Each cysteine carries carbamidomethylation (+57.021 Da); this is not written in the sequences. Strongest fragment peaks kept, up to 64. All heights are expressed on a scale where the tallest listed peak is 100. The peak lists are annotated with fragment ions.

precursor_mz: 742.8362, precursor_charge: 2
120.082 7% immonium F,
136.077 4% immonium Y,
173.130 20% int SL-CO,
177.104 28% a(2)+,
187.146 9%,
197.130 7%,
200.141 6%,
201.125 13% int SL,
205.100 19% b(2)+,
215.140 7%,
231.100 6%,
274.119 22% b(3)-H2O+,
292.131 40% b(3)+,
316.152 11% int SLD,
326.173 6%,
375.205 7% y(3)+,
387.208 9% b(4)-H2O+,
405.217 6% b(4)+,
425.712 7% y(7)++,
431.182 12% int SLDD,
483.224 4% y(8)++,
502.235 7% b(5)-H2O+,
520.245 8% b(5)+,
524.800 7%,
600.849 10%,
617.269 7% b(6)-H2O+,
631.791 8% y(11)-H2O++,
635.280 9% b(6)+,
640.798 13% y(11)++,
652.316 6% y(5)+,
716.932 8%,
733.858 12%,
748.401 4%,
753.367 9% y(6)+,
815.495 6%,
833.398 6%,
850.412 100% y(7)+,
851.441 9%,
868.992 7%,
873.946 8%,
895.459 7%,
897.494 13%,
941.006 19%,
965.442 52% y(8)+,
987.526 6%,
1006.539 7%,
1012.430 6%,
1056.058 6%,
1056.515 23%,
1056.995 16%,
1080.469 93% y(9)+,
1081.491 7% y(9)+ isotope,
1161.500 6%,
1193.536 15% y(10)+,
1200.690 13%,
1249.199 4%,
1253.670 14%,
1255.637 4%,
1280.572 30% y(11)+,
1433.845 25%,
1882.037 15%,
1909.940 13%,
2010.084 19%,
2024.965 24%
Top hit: GFSLDDPTNYAER, probability 0.99
Mods: none | Elemental formula: C64H93N17O24 | Calculated mass: 1483.6579 Da | Bonds covered: 8 of 12 | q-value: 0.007 | Protein: Heat shock protein 90 (HSP-90, Q8I8Z4) | Location: 634-646 | Neutral mass: 1483.658 Da

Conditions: The sample derives from Diplonema papillatum. Conditions of this sample: strain: ATCC 50162; material: cells; medium: ocean salt medium with 1% horse serum and 0.04% yeast extract; time: late exponential phase. The proteins were cleaved with trypsin. The peptides were measured on LTQ Orbitrap Elite. Where isotope peaks gave a fragment's charge, it was converted to its singly charged m/z.